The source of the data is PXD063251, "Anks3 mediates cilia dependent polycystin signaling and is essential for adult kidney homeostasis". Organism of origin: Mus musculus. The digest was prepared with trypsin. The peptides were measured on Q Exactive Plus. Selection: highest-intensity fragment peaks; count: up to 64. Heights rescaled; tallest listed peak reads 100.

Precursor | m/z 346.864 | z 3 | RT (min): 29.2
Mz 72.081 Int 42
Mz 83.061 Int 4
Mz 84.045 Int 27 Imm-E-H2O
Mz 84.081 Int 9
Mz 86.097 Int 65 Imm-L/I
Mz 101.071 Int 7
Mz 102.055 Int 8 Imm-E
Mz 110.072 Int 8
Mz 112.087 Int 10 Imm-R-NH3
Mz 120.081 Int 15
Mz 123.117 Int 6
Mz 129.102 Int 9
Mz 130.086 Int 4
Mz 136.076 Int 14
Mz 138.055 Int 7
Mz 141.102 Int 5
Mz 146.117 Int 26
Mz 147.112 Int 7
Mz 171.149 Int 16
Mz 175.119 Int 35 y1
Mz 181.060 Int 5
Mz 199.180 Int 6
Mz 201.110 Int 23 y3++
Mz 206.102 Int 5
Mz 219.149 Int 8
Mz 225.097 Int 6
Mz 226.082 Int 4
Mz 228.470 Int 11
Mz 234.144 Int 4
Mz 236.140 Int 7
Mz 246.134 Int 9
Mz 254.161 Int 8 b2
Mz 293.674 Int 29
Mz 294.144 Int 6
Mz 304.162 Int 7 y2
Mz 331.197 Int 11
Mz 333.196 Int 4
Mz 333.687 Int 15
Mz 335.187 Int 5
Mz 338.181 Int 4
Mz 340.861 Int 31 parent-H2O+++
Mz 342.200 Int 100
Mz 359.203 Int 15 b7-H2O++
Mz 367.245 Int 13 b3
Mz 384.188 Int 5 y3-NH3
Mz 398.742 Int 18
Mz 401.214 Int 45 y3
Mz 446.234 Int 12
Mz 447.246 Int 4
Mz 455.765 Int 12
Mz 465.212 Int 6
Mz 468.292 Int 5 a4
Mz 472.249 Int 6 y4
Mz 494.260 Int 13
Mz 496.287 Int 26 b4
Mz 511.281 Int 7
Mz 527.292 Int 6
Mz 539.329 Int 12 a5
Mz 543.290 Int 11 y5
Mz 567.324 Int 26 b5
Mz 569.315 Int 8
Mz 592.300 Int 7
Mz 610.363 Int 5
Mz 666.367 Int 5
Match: RPLEAAPER [90%]; else QNLPARPSR [5%]
More than one peptide fits the precursor and some of the fragments.
Mods: none
Intensity explained: 42%
Cleavages seen: 7 of 8
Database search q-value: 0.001
Organism: Mus musculus